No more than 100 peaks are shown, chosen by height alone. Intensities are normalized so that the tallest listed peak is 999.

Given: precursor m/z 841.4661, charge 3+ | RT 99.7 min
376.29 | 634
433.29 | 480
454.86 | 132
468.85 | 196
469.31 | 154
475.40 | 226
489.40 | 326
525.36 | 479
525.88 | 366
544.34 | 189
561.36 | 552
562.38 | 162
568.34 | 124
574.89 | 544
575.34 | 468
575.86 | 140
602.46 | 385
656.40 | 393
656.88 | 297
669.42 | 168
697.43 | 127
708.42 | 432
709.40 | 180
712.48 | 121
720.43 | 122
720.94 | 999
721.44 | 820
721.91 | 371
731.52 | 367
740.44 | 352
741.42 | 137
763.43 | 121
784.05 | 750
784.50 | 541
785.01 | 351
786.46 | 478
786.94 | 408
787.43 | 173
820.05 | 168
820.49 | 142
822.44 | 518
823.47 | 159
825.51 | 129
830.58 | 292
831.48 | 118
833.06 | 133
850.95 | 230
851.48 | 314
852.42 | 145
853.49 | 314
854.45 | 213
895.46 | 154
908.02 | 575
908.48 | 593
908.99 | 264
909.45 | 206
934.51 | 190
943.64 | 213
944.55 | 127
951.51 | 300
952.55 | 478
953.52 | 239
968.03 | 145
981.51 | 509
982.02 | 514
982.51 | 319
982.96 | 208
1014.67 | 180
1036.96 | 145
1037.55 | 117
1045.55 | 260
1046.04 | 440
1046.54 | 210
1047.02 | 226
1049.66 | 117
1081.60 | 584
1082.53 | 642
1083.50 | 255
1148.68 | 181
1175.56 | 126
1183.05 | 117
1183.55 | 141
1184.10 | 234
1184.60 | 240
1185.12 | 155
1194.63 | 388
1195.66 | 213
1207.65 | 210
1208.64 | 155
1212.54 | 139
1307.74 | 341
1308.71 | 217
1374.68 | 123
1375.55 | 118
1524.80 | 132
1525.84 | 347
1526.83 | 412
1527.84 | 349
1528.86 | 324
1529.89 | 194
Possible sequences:
* [TMT6plex]-SYK[TMT6plex]VIVYEMENFQGK[TMT6plex]	0.99
Mods: a TMT 6/10/11-plex tag on the N-terminus, a TMT 6/10/11-plex tag on K3 and a TMT 6/10/11-plex tag on K15; Theoretical neutral mass: 2521.3859 Da; Precursor mass error: -3.7 ppm; Matched intensity: 35%; Backbone bonds with an ion: 11 of 14; Species: Bos taurus; Cleavage: one end was not made by the enzyme
Ions assigned: y1 at 376.29; y2 at 433.29; y3 at 561.36; y4 at 708.42; y5 at 822.44; y6 at 951.51; y7 at 1082.53; y9 at 1374.68; b4²⁺ at 468.85; b5 at 1049.66; b5²⁺ at 525.36; b6 at 1148.68; b6²⁺ at 574.89; b7²⁺ at 656.40; b8²⁺ at 720.94; b9²⁺ at 786.46; b10²⁺ at 850.95; b11²⁺ at 908.48; b12²⁺ at 982.02; b13²⁺ at 1046.04; y3-NH3 at 544.34; y6-NH3 at 934.51; b3-NH3 at 820.49; y3 13C at 562.38; y4 13C at 709.40; y5 13C at 823.47; y7 13C at 1083.50; y9 13C at 1375.55

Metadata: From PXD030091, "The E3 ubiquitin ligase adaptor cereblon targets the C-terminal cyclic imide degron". Organisms in this study: Homo sapiens and Bos taurus. Sample conditions: material: eye lens; extract: tryptic peptides, high-pH reversed-phase fraction; fraction: 4. Digestion protease: trypsin. Spectra were acquired by CID fragmentation; the instrument was Orbitrap Fusion Lumos. Low-resolution MS/MS; allow 0.5 m/z on fragment masses.